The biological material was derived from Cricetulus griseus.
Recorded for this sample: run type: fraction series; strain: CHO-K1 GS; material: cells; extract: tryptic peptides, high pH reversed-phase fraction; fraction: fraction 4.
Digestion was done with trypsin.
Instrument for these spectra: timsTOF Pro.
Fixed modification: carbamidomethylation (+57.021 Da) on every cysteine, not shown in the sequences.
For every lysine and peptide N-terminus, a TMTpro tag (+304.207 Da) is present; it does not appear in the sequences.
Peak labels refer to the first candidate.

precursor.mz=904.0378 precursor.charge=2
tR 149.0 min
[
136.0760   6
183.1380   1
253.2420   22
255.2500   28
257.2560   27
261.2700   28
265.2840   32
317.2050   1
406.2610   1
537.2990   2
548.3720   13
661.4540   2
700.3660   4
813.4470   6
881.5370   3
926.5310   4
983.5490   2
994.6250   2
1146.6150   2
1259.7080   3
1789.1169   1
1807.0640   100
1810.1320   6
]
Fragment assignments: 548.3720 (y2+ +PK) | 661.4540 (y3+ +I) | 881.5370 (y5+ +GY) | 994.6250 (y6+ +L) | 406.2610 (b1+ +T) | 537.2990 (b2+ +M) | 700.3660 (b3+ +Y) | 813.4470 (b4+ +L) | 926.5310 (b5+ +L) | 983.5490 (b6+ +G) | 1146.6150 (b7+ +Y) | 1259.7080 (b8+ +I) | 1807.0640 (prec+) | 136.0760 (Imm-Y)
Putative peptide: TMYLLGYIPK [99%]
Modified residues: only the fixed ones
Molecular formula: C74[13C]14H141N13[15N]4O20S
Calculated monoisotopic mass: 1806.0611 Da
Mass error: -0.0 ppm
Explained intensity: 50%
Cleavages seen: 8 of 9
Stretches of unproven order: P9-K10